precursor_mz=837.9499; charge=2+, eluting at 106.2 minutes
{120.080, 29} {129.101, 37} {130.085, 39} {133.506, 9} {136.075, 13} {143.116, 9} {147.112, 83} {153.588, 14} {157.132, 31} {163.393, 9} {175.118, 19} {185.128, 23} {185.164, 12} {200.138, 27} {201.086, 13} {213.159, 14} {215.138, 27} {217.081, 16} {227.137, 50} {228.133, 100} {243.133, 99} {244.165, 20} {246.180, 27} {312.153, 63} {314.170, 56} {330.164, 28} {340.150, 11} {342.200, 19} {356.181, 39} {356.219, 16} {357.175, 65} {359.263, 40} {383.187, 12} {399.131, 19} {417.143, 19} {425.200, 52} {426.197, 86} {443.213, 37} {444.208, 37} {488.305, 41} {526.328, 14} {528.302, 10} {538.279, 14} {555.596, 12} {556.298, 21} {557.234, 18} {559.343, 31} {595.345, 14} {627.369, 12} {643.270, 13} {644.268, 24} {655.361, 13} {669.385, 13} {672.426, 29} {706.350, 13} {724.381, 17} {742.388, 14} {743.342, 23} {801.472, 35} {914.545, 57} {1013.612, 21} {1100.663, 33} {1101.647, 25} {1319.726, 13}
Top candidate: (carb)-AIESMSVLELAELVK
Est. probability: 90%
Competing matches: none in contention
Molecular formula: C73H127N17O25S
Calculated monoisotopic mass: 1673.8910 Da
Matched intensity: 70%
Cleavages seen: 12 of 14
From protein: Multifunctional fusion protein (rplJL, A0A0K2G9H7)
Ion assignments: 147.112 = y1+ +K, 246.180 = y2+ +V, 359.263 = y3+ +L, 488.305 = y4+ +E, 559.343 = y5+ +A, 672.426 = y6+ +L, 801.472 = y7+ +E, 914.545 = y8+ +L, 1013.612 = y9+ +V, 724.381 = y13++, 228.133 = b2+ +(carb)-AI, 357.175 = b3+ +E, 444.208 = b4+ +S, 129.101 = y1-H2O+, 130.085 = y1-NH3+, 426.197 = b4-H2O+, 557.234 = b5-H2O+, 644.268 = b6-H2O+, 743.342 = b7-H2O+, 200.138 = a2+, 157.132 = internal LA-CO, 185.128 = internal LA, 185.164 = internal VL-CO, 201.086 = internal AE, 213.159 = internal VL, 215.138 = internal IE-CO, 217.081 = internal ES, 243.133 = internal IE, 312.153 = internal IES-H2O, 314.170 = internal ELA, 330.164 = internal IES, 342.200 = internal VLE, 356.219 = internal LEL, 443.213 = internal ELAE

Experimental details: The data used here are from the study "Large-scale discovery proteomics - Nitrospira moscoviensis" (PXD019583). The biological source of the sample is Nitrospira moscoviensis. Protein digestion was performed with trypsin. Instrument | Q Exactive.